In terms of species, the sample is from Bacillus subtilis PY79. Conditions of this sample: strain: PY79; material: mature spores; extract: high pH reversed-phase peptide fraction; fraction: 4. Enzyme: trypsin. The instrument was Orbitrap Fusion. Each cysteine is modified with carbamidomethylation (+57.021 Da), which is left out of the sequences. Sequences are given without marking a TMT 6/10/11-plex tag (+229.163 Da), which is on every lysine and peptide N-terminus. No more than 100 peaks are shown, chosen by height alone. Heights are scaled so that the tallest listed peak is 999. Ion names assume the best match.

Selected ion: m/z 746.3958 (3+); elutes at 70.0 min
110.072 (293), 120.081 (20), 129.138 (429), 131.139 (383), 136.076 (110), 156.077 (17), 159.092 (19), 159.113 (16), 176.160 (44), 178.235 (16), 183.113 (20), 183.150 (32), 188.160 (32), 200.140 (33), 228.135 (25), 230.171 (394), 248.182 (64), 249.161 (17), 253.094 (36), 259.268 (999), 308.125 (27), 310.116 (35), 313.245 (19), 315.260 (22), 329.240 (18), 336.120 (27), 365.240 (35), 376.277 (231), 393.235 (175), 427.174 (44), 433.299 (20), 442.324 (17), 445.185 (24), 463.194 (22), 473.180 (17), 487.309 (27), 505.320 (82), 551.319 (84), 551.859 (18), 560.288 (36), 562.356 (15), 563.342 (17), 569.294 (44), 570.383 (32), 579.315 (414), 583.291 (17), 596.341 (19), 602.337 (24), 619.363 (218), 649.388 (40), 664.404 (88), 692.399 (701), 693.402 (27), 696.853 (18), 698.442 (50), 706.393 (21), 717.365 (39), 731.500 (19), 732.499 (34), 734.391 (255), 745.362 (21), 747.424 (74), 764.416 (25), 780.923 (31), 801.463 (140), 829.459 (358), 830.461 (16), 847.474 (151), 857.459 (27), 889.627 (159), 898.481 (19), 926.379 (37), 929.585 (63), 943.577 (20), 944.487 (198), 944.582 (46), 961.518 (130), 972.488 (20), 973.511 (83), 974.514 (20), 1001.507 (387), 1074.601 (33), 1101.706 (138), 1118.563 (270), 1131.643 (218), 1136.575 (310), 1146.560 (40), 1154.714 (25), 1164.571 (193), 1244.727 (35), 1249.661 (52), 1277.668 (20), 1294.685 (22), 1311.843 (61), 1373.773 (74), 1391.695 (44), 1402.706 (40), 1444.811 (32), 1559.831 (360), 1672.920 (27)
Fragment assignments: b3 692.40; reporter ion 129.14; b2 579.32; cleaved tag 230.17; reporter ion 131.14; b4 829.46; immonium H 110.07; y4 734.39; y1 376.28; y3 619.36; y6-NH3 944.49; b1 393.24; y5 847.47; a4 801.46; y6 961.52; immonium Y 136.08; a3 664.40; a2 551.32; y2 505.32; y10-NH3 1391.70; b7-NH3 1146.56; y4-NH3 717.37; a1 365.24; y7 1074.60; IN-CO internal 200.14; b3 M+1 693.40; y2-H2O 487.31; IN internal 228.14; y3-NH3 602.34; y9 1294.69; y9-NH3 1277.67; immonium W 159.09; b4 M+1 830.46
ID: YWLHNGYINIDNEK
Assignment confidence: confident, 99%
Modified residues: only the fixed ones; Intensity explained: 52%; Backbone bonds with an ion: 12 of 13; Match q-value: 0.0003